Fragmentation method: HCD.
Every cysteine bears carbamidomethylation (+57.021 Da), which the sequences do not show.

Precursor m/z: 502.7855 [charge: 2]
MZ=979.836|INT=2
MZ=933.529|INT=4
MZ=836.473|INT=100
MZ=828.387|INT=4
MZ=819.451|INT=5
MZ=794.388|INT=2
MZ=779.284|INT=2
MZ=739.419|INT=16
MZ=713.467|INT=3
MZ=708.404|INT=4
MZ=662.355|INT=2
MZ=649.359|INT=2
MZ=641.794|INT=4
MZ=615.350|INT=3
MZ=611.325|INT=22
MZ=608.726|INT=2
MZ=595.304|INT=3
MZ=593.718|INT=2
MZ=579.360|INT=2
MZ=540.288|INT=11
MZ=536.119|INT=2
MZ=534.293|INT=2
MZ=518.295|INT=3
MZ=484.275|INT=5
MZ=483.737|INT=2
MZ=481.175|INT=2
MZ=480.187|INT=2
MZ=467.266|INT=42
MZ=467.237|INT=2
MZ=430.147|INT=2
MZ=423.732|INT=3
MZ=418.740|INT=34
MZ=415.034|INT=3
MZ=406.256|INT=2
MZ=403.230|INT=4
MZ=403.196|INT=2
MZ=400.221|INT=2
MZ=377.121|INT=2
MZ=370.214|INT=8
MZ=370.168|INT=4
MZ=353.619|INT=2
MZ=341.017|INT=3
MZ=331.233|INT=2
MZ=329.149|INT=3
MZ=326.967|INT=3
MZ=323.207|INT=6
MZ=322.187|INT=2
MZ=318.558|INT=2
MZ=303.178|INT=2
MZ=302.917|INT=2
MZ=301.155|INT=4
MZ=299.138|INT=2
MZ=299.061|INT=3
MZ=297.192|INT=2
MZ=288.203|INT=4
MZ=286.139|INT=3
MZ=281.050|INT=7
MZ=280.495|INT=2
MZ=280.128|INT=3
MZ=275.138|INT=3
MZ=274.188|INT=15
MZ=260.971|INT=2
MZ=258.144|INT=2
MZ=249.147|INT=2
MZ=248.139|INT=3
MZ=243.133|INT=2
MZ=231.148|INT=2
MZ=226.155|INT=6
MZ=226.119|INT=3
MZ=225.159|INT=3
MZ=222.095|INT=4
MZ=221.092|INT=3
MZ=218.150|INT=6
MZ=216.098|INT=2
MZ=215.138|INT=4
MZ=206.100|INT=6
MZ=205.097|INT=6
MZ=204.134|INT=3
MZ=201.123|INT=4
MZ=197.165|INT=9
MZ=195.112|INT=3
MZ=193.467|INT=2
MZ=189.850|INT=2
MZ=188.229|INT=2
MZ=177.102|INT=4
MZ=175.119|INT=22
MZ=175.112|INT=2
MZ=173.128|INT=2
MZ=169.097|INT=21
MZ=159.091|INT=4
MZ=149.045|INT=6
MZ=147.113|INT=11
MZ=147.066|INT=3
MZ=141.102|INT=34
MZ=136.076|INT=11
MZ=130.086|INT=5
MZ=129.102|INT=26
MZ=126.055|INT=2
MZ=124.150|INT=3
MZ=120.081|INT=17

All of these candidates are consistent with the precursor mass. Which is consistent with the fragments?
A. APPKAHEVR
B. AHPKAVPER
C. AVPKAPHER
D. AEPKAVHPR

APPKAHEVR (A). Matches (b and y ions) = 12 for A, 3 for B, 3 for C and 3 for D.

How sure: 99%
Fragment annotation: 836.47 y7+ | 467.27 y8++ | 141.10 a2+ | 418.74 y7++ | 611.33 y5+ | 175.12 y1+ | 169.10 b2+ | 739.42 y6+ | 274.19 y2+ | 540.29 y4+ | 370.21 y6++ | 323.21 int PPK | 226.16 int PK | 819.45 y7-NH3+ | 933.53 y8+ | 403.23 y3+ | 248.14 b3-H2O+ | 195.11 int PP | 297.19 int PKA